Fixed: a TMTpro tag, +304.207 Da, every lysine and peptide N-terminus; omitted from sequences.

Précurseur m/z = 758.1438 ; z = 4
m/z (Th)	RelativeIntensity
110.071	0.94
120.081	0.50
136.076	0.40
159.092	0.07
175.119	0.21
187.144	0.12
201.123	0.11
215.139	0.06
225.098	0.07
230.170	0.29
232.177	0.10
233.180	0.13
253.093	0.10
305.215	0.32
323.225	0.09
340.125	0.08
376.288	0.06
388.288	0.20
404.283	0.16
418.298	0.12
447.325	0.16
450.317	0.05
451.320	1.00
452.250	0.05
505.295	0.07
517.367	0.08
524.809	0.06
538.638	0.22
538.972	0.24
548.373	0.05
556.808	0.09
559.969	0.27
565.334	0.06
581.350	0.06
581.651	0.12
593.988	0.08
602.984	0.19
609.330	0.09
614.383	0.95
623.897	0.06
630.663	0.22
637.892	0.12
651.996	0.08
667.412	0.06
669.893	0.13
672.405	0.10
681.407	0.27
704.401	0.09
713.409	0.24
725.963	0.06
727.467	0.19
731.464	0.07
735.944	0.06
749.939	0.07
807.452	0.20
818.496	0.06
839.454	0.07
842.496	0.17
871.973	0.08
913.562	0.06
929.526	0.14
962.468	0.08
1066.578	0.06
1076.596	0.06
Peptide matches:
#1 M(ox)IIYRDLISHDEM(ox)FSDIYK	high
Formula: C124[13C]14H215N27[15N]4O40S2
Calculated monoisotopic mass: 3028.5535 Da
Precursor mass error: -2.4 ppm
Explained intensity: 58%
Backbone bonds with an ion: 13 of 18
From protein: Translationally-controlled tumor protein (TPT1, P13693)
Species: Homo sapiens
Stretches of unproven order: I3-D6, H10-D11
Labelled peaks: imm. H = 110.07, imm. F = 120.08, imm. Y = 136.08, IS internal = 201.12, SH internal = 225.10, HD internal = 253.09, tag ion = 305.22, SHD internal = 340.13, y1+ = 451.32, b1+ = 452.25, b6++ = 556.81, b11+++ = 559.97, b2+ = 565.33, b12+++ = 602.98, y2+ = 614.38, b13+++ = 652.00, b8++ = 669.89, b9-H2O++ = 704.40, b9++ = 713.41, y3+ = 727.47, b11++ = 839.45, y4+ = 842.50, y5+ = 929.53, y6+ = 1076.60

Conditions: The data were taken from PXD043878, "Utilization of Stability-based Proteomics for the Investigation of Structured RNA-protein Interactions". Source species: Homo sapiens. The sample: strain: LNCaP; material: nuclear lysate. Proteins were subjected to digestion with trypsin. Mass spectrometer Orbitrap Exploris 480, fragmentation HCD.